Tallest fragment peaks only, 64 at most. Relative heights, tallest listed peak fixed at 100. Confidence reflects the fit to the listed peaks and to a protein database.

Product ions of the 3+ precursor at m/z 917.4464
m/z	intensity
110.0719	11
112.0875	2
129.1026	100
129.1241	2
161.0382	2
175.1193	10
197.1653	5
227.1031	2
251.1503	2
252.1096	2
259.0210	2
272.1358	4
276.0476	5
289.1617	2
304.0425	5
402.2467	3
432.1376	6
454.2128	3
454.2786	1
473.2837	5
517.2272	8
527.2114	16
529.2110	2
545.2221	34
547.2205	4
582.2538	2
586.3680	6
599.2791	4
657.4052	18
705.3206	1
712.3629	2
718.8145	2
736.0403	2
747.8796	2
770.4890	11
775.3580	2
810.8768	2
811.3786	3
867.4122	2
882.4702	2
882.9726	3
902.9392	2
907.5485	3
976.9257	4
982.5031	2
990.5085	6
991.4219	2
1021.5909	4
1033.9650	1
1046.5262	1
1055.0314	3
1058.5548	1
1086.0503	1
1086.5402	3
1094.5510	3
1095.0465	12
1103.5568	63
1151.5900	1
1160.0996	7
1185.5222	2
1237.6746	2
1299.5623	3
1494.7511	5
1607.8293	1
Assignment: unknown
Measured neutral mass: 2749.317 Da

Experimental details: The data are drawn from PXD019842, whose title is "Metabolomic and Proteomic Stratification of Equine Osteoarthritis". The sample was taken from Equus caballus. Sample conditions: material: synovial fluid; extract: native (no depletion). Peptides were generated by digestion with trypsin. MS used: Q Exactive.